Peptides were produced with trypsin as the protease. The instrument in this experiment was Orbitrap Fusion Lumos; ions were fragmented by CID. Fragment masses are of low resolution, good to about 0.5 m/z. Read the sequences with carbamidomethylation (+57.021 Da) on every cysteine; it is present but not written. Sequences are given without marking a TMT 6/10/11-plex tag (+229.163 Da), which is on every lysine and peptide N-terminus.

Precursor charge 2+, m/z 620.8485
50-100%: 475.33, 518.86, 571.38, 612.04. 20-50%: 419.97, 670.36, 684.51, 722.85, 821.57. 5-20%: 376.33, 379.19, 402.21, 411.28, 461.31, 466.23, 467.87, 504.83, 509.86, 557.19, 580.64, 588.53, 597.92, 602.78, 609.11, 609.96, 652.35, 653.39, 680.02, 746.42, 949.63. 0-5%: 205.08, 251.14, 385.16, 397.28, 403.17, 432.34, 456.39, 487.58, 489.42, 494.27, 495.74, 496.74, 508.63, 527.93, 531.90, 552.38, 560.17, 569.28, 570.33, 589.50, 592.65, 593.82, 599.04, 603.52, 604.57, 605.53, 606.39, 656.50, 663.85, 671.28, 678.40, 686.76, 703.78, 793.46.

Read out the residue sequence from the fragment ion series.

The precursor, m/z 620.8485 with charge state 2+, has neutral mass 1239.682 Da.

Take water plus a proton (19.018) as the start and read the y series from the C-terminus:
y1 205.08: +186.06 = W
y? 557.19: +352.11 = an open gap
y? 670.36: +113.17 = L/I
MH+ exceeds the last y ion by 570.33, corresponding to an open gap

Starting from a proton (1.007), the b series reads from the N-terminus:
b2 456.39: +455.38 = a gap (could be E + P, or L/I + L/I, after taking off the terminal +229.16, in either order)
b3 571.38: +114.99 = D
b4 684.51: +113.13 = L/I
b5 821.57: +137.06 = H
b6 949.63: +128.06 = Q
From: last b ion; to: whole peptide (MH+ - H2O); difference: 273.05 = a gap (could be C(+57.02) + L/I, or S + W, in either order)

b 949.63 plus y 205.08 differs from the neutral mass plus two protons by 86.99 = S

The steps fix [gap 455.38]DLHQSW, where a mass stands for residues that they leave open. I and L are not distinguished.

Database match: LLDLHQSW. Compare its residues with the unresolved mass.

455.38: [+229.1629]-LL, 455.331 by calculation
The peptide's calculated mass is 1239.681 Da.

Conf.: 0.99
Ion assignments: b_6++ 475.33; b_3+ 571.38; b_7++ 518.86; precursor-H2O++ 612.04; b_5+ 821.57; y_5+ 670.36; b_4+ 684.51; b_5++ 411.28; b_7-H2O++ 509.86; y_3-H2O+ 402.21; y_4+ 557.19; y_5-NH3+ 653.39; y_5-H2O+ 652.35; b_6+ 949.63; a_4+ 656.50; y_1+ 205.08; y_5+ M+1 671.28; b_2+ 456.39